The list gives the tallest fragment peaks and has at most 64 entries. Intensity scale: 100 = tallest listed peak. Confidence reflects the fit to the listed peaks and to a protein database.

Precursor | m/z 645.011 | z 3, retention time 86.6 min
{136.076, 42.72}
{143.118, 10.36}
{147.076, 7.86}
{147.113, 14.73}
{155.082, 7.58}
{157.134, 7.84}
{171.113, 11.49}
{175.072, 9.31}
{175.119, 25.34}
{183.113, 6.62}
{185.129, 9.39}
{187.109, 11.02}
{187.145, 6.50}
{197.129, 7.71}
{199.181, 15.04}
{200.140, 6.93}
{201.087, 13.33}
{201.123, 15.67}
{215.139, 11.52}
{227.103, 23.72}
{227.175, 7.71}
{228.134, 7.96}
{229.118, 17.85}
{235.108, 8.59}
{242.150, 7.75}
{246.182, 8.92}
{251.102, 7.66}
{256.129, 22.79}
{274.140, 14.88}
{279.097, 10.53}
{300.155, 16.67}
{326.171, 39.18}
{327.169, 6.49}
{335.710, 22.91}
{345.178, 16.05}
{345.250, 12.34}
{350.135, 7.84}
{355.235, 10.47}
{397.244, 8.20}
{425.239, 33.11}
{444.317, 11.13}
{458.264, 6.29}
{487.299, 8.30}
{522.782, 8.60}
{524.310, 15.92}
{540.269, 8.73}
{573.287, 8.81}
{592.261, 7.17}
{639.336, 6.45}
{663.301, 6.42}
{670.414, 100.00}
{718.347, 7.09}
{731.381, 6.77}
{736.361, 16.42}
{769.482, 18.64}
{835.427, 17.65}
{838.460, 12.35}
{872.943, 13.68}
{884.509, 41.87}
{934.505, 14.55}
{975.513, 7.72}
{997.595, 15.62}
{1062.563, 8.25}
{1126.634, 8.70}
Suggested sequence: SSVALDYAEIDVPEVVVK (high)
Formula: C87H141N19O30
Monoisotopic mass: 1932.0092 Da
Matched intensity: 74%
Backbone bonds with an ion: 15 of 17
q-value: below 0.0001
Source protein: D-lysine 5,6-aminomutase, beta subunit (kamE, Q1D464)
Species: Myxococcus xanthus
Measured neutral mass: 1932.011 Da
Residues the ladder does not order: P13-E14
Fragment matches:
m/z 136.076: imm Y
m/z 143.118: int(VA-CO)
m/z 147.076: a2
m/z 147.113: y1
m/z 157.134: int(AL-CO)
m/z 171.113: int(VA)
m/z 175.072: b2
m/z 185.129: int(AL)
m/z 187.109: int(SV)
m/z 197.129: int(VP)
m/z 201.087: int(AE)
m/z 201.123: int(LD-CO)
m/z 227.103: int(PE)
m/z 229.118: int(LD)
m/z 235.108: int(YA)
m/z 246.182: y2
m/z 251.102: int(DY-CO)
m/z 256.129: b3-H2O
m/z 274.140: b3
m/z 279.097: int(DY)
m/z 300.155: int(ALD)
m/z 326.171: int(VPE)
m/z 327.169: b4-H2O
m/z 335.710: y6++
m/z 345.178: b4
m/z 345.250: y3
m/z 350.135: int(DYA)
m/z 425.239: int(IDVP)
m/z 444.317: y4
m/z 458.264: b5
m/z 524.310: int(PEVVV)
m/z 573.287: b6
m/z 639.336: p-NH3+++
m/z 670.414: y6
m/z 718.347: b7-H2O
m/z 736.361: b7
m/z 769.482: y7
m/z 884.509: y8
m/z 997.595: y9
m/z 1126.634: y10

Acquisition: This one is from Myxococcus xanthus DK 1622. Conditions of this sample: strain: DK1622 derivative. The digest was prepared with trypsin. The instrument used was Q Exactive.